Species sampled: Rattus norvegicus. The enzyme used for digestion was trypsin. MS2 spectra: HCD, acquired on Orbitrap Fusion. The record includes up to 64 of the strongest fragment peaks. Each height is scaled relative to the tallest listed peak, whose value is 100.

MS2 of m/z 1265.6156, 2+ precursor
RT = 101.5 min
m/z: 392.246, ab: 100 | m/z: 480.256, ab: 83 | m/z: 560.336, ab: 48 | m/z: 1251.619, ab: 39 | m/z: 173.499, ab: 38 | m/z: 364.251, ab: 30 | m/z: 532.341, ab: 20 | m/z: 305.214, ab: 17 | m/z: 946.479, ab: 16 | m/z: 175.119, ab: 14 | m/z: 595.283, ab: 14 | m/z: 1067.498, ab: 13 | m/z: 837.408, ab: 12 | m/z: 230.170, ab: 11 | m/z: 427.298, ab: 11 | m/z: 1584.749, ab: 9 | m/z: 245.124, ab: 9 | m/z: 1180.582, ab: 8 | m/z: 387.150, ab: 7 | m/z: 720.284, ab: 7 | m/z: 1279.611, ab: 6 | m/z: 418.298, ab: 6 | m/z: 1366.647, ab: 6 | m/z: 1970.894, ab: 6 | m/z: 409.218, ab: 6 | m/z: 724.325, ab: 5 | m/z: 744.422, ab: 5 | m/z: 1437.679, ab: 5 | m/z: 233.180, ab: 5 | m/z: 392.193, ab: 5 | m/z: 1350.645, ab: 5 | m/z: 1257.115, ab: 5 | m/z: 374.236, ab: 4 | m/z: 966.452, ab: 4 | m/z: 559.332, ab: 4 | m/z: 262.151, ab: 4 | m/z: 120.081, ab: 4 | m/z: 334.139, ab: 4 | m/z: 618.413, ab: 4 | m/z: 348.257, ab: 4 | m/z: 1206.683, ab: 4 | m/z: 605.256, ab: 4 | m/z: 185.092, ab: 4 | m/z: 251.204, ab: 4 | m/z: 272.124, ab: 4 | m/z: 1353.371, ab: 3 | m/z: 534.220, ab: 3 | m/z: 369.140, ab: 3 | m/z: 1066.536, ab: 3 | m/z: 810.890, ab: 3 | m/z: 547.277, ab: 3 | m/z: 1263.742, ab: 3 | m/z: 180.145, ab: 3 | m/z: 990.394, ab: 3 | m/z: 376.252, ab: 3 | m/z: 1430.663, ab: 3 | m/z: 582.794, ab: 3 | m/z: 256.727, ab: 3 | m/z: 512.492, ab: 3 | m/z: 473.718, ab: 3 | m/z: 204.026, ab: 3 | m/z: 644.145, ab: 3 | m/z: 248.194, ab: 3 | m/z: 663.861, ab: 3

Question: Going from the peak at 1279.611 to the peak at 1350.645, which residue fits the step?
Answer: The observed gap, 71.034, agrees with the residue mass of alanine (A), 71.037.

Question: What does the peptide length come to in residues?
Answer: It contains 21 residues.

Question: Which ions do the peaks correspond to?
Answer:
- b1, 392.25
- y4, 480.26
- b3, 560.34
- y11, 1251.62
- a1, 364.25
- a3, 532.34
- whole tag, 305.21
- b7, 946.48
- y1, 175.12
- y5, 595.28
- y9, 1067.50
- y7, 837.41
- y14, 1584.75
- y2-17, 245.12
- y10, 1180.58
- int(PSSD), 387.15
- b10, 1279.61
- y12, 1366.65
- y18, 1970.89
- y3, 409.22
- y6, 724.33
- b5, 744.42
- y13, 1437.68
- y3-17, 392.19
- b11, 1350.65
- y8, 966.45
- y2, 262.15
- imm. F, 120.08
- int(DFA), 334.14
- int(PSSDFA), 605.26
- int(PS), 185.09
- int(PSS), 272.12
- int(PSSDF), 534.22

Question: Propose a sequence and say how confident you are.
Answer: [TMTpro]-SPAPSSDFADAITELEDAFSR
Confidence: 0.99

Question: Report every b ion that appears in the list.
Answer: b1, b3, b5, b7, b10 and b11.

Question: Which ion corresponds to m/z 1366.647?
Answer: Assignment for m/z 1366.647: y12, i.e. the last 12 residues (DAITELEDAFSR), charge 1+.

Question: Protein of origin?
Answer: IQ motif and SEC7 domain-containing protein 1 (Iqsec1, A0A0G2JUG7), residues 224 to 244.